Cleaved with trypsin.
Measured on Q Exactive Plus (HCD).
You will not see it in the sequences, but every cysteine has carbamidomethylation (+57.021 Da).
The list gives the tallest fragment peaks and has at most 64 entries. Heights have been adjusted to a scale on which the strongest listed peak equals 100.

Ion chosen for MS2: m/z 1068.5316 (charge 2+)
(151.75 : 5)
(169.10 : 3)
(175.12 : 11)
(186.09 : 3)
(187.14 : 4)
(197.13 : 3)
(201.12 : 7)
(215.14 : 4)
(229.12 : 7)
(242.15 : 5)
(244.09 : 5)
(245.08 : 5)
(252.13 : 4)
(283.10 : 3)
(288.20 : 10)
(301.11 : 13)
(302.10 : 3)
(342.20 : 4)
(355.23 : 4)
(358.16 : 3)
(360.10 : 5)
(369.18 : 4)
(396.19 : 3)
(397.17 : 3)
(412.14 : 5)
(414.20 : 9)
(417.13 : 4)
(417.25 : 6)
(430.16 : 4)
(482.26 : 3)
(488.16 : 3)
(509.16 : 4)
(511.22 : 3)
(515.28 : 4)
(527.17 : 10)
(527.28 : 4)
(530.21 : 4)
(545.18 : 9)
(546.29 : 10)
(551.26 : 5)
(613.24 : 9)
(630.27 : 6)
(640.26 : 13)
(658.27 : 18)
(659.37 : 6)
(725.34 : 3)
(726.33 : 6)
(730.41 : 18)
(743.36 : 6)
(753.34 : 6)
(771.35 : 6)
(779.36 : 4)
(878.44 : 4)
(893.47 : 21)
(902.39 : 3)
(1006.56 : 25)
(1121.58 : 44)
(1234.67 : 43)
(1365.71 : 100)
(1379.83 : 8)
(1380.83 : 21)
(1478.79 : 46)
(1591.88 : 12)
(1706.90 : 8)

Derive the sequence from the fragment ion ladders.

The precursor at m/z 1068.5316, charge 2+, has a neutral mass of 2135.049 Da.

y series (read from the C-terminus; start 19.018, water plus a proton):
y1 175.12: +156.10 = R
y2 288.20: +113.08 = L/I
y3 417.25: +129.05 = E
y4 546.29: +129.04 = E
y5 659.37: +113.08 = L/I
y6 730.41: +71.04 = A
y7 893.47: +163.06 = Y
y8 1006.56: +113.09 = L/I
y9 1121.58: +115.02 = D
y10 1234.67: +113.09 = L/I
y11 1365.71: +131.04 = M
y12 1478.79: +113.08 = L/I
y13 1591.88: +113.09 = L/I
y14 1706.90: +115.02 = D
From the final y ion to the full peptide (MH+): 429.16 = an unresolved gap

b ladder, read from the N-terminal end, beginning with a proton (1.007):
b 186.09: +185.08 = tentatively A + N, or G + Q, order unknown
b 301.11: +115.02 = D
b 430.16: +129.05 = E
b 545.18: +115.02 = D
b 658.27: +113.09 = L/I
b 771.35: +113.08 = L/I
b 902.39: +131.04 = M

The steps fix [185.08 Da]DEDLLMLDLYALEELR, where a mass stands for residues that they leave open. Any L could be I.

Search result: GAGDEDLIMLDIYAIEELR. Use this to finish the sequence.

Gap 185.08 -> GAG (185.080)
Its calculated mass is 2135.046 Da, and the precursor gives 2135.049.

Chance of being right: 99%
Annotated peaks: y1 (175.12), b3 (186.09), internal-DL-CO (201.12), internal-DL (229.12), internal-AGD (244.09), internal-DE (245.08), b4-H2O (283.10), y2 (288.20), b4 (301.11), internal-GDE (302.10), internal-DLI (342.20), internal-EDL (358.16), internal-DED (360.10), b5-H2O (412.14), internal-GDED (417.13), y3 (417.25), b5 (430.16), b6-H2O (527.17), b6 (545.18), y4 (546.29), a7 (630.27), b7-H2O (640.26), b7 (658.27), y5 (659.37), y6 (730.41), a8 (743.36), b8-H2O (753.34), b8 (771.35), y7 (893.47), b9 (902.39), y8 (1006.56), y9 (1121.58), y10 (1234.67), y11 (1365.71), y12 (1478.79), y13 (1591.88), y14 (1706.90)